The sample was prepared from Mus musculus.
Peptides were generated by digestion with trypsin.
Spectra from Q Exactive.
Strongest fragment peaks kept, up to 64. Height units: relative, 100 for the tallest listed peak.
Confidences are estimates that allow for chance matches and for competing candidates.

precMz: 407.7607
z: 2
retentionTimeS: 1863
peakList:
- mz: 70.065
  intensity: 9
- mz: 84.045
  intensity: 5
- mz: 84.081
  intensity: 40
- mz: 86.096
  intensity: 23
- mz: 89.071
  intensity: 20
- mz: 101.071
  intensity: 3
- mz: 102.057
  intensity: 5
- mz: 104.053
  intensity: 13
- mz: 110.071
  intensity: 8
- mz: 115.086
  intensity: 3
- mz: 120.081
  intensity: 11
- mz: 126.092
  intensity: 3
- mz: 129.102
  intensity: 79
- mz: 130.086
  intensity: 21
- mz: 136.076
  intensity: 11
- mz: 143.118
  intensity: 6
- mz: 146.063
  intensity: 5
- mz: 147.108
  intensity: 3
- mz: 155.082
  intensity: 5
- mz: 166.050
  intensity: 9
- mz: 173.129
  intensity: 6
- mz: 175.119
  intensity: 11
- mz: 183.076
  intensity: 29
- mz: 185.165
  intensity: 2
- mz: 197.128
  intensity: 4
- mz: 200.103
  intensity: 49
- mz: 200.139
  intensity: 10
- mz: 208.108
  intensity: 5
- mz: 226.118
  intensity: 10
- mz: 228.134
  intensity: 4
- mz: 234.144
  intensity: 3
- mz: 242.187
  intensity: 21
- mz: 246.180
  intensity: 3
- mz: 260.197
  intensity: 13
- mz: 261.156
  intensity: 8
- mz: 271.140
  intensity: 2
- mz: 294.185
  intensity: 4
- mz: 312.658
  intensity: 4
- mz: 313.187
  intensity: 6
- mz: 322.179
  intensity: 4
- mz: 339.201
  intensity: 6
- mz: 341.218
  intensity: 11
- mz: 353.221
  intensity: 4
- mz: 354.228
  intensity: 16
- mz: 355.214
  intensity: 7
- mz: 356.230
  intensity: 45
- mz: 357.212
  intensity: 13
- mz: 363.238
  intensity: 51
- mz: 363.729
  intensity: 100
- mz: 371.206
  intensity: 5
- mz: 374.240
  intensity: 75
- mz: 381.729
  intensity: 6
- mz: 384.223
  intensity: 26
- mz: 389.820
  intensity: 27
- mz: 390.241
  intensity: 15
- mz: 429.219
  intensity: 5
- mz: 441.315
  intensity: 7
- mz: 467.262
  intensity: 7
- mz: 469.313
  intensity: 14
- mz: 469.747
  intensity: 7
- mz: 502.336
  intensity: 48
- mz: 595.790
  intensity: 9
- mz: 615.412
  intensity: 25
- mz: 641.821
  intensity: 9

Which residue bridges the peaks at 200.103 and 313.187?
A gap of 113.084 fits leucine or isoleucine (L/I), residue mass 113.084.

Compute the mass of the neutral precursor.
813.507 Da [(m/z − 1.00728) × 2].

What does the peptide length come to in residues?
A total of 7 residues.

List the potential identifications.
AQLKNLK
Estimated confidence: 0.90

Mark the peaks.
260.197 (y2); 374.240 (y3); 502.336 (y4); 200.103 (b2); 313.187 (b3); 129.102 (y1-18); 130.086 (y1-17); 242.187 (y2-18); 356.230 (y3-18); 357.212 (y3-17); 363.729 (y6-17(2+)); 183.076 (b2-17); 469.313 (internal LKNL); 84.045 (imm Q-17); 84.081 (imm K-17); 86.096 (imm L/I); 101.071 (imm Q)

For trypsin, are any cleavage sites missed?
Cleavage did not occur after K4; the total is 1.

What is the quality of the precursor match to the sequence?
Theoretical m/z = 407.7609, thus error = -0.5 ppm.

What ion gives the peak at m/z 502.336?
That's y4 at m/z 502.336, in other words the last 4 residues (KNLK), charge 1+.